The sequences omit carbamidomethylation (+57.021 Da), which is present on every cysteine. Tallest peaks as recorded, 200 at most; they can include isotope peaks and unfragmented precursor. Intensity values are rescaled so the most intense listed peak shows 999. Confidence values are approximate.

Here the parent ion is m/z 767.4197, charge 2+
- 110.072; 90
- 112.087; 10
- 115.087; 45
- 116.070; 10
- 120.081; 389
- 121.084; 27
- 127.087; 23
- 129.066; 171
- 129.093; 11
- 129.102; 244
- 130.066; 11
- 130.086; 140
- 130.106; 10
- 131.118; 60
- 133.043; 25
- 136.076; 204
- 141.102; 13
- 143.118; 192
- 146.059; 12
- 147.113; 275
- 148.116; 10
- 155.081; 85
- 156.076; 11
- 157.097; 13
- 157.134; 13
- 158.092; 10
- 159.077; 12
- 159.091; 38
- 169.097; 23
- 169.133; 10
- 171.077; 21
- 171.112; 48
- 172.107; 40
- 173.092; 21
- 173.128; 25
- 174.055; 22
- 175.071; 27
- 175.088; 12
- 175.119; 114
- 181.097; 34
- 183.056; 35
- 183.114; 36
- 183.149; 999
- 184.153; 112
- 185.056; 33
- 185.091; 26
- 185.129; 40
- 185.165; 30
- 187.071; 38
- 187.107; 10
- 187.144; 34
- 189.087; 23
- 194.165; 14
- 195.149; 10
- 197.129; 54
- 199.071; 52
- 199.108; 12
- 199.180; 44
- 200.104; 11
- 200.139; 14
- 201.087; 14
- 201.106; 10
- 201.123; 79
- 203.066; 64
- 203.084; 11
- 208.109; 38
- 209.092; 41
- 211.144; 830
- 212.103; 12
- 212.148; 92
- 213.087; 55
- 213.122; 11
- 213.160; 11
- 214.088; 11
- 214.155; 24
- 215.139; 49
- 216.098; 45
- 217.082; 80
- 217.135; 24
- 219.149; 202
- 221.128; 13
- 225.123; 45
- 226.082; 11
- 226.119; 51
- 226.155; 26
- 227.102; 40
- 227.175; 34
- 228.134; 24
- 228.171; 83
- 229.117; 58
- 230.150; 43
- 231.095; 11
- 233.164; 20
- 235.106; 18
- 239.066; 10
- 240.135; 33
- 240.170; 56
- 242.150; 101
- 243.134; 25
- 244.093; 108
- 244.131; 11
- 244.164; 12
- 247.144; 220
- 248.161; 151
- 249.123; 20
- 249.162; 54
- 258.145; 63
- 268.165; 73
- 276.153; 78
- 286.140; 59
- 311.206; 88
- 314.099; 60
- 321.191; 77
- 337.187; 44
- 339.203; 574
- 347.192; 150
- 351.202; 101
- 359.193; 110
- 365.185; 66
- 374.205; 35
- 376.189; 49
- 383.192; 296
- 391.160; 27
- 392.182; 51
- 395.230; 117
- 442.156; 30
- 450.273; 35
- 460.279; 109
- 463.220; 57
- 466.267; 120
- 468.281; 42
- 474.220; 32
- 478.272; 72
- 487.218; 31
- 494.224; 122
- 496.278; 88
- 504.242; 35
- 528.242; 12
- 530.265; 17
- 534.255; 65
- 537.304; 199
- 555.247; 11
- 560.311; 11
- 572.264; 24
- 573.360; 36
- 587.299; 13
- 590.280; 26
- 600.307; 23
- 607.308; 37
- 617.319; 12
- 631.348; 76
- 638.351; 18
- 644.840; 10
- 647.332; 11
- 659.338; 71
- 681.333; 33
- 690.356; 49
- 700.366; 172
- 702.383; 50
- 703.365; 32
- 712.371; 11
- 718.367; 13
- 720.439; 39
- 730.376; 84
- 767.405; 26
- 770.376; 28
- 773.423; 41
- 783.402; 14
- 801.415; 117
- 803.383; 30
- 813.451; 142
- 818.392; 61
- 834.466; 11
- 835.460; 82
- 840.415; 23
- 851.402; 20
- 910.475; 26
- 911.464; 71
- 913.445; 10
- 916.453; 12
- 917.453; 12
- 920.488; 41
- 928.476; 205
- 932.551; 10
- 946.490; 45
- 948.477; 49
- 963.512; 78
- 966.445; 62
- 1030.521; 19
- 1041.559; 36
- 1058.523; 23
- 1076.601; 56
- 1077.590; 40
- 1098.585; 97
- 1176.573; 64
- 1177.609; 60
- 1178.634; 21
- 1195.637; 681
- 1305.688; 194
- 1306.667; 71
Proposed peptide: PLQPGIDLYAAFTK 0.99
PTMs: none
Elemental formula: C73H112N16O20
Monoisotopic mass: 1532.8239 Da
Mass error: +0.6 ppm
Intensity explained: 56%
Backbone bonds with an ion: 12 of 13
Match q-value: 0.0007
Precursor neutral mass: 1532.825 Da
Residues whose order the peaks leave open: P1-L2
Peak labels: 120.081 immonium F, 121.084 immonium F isotope, 127.087 PG-CO internal, 129.102 y1-H2O, 130.086 y1-NH3, 130.106 y1-H2O isotope, 136.076 immonium Y, 143.118 GI-CO internal, 147.113 y1, 148.116 y1 isotope, 155.081 PG internal, 171.112 GI internal, 183.149 a2, 184.153 a2 isotope, 201.123 ID-CO internal, 211.144 b2, 212.148 b2 isotope, 214.155 LQ-CO internal, 221.128 FT-CO internal, 226.119 QP internal, 229.117 ID internal, 230.150 y2-H2O, 235.106 YA internal, 242.150 LQ internal, 248.161 y2, 249.123 FT internal, 268.165 PGI internal, 286.140 GID internal, 311.206 a3, 321.191 b3-H2O, 339.203 b3, 383.192 PGID internal, 392.182 DLY internal, 395.230 y3, 463.220 DLYA internal, 466.267 y4, 496.278 PGIDL internal, 537.304 y5, 659.338 PGIDLY internal, 700.366 y6, 813.451 y7, 834.466 b8, 910.475 y8-H2O, 928.476 y8, 1041.559 y9, 1098.585 y10, 1195.637 y11, 1305.688 y12-H2O, 1306.667 y12-NH3

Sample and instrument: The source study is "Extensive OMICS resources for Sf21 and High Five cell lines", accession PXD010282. Species listed for the study: Spodoptera frugiperda and Trichoplusia ni. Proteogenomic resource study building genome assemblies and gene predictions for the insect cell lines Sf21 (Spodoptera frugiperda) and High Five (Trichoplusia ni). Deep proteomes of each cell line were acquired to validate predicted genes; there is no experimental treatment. The digestion used trypsin. Peaks come from MaxQuant's processed lists, in which most multiply charged fragments are given as 1+.